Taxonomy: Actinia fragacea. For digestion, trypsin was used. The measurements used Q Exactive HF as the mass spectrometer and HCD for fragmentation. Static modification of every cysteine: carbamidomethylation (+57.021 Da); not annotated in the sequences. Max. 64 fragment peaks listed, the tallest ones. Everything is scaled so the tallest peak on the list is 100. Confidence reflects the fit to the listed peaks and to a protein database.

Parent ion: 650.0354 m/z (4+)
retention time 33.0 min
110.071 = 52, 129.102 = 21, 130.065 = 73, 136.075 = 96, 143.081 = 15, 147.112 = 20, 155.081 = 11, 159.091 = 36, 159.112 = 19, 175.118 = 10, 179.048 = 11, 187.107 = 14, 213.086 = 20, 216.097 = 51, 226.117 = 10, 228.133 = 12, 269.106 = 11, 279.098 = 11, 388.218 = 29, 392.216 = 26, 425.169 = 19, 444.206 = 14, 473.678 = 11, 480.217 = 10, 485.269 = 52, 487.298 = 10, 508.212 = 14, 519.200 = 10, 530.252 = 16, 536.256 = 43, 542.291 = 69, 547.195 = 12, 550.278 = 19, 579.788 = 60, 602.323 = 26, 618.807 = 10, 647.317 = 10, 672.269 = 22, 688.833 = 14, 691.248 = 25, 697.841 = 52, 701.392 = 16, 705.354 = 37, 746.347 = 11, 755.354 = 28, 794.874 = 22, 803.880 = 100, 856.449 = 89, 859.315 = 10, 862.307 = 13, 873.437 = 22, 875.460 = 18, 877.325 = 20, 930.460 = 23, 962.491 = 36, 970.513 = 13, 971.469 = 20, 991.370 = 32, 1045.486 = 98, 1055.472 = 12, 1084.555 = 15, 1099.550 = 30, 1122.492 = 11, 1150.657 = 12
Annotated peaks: [(147.112, "y1 +K"), (388.218, "y4 +PGS"), (485.269, "y5 +P"), (542.291, "y6 +G"), (705.354, "y7 +Y"), (875.460, "y9 +GL"), (962.491, "y10 +S"), (1099.550, "y11 +H"), (550.278, "y11++"), (618.807, "y12++ +H"), (647.317, "y13++ +G"), (697.841, "y14++ +T"), (755.354, "y15++ +D"), (803.880, "y16++ +P"), (536.256, "y16+++"), (279.098, "b2 +YD"), (547.195, "b4 +MH"), (691.248, "b6 +GS"), (877.325, "b7 +W"), (991.370, "b8 +N"), (129.102, "y1-H2O"), (688.833, "y14-H2O++"), (746.347, "y15-H2O++"), (794.874, "y16-H2O++"), (859.315, "b7-H2O"), (519.200, "a4"), (155.081, "internal GP"), (213.086, "internal PD"), (269.106, "internal MH"), (508.212, "internal PDTGH"), (110.071, "H immonium"), (136.075, "Y immonium"), (159.091, "W immonium")]
Top hit: YDMHGSWNPDTGHHSGLYGPPGSK (99%)
Bond coverage: 17 of 23; Source protein: Acidic mammalian chitinase-like (LOC116288316, A0A6P8HE76); Residues: 215-238; Precursor neutral mass: 2596.112 Da; Residues whose order the peaks leave open: Y1-D2, M3-H4, G5-S6, G16-L17, P21-S23